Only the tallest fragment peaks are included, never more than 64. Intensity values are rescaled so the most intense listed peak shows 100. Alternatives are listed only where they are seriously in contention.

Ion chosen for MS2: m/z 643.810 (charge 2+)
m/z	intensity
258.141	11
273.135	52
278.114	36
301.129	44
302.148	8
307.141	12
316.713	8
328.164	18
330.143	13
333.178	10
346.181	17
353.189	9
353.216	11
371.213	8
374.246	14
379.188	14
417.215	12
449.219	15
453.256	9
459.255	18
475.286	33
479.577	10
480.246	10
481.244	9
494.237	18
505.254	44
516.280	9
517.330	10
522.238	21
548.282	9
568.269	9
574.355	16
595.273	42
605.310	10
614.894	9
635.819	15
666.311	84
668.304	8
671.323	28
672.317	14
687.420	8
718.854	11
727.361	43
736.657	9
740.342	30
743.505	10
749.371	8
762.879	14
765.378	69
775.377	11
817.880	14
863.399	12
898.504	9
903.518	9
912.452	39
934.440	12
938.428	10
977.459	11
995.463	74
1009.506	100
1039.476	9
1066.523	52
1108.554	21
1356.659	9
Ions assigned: y3 (333.178), y4 (480.246), y5 (595.273), y6 (666.311), y7 (765.378), y8 (912.452), y9 (1009.506), y9²⁺ (505.254), y10 (1066.523), b2 (278.114), b4 (522.238), a4 (494.237), int. GPF (302.148)
Interpretation: [+57.0215]-YGPFVADFADK
Probability: 90%
Modifications: carbamidomethylation on the N-terminus | Theoretical neutral mass: 1285.5979 Da | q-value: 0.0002 | Protein: ATP synthase peripheral stalk subunit b, mitochondrial (ATP5PB, P24539) | Location: 116-126 | Taxon: Homo sapiens

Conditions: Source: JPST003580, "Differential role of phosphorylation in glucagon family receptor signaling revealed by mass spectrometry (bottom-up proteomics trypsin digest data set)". The sample under study is from Homo sapiens. For digestion, trypsin was used.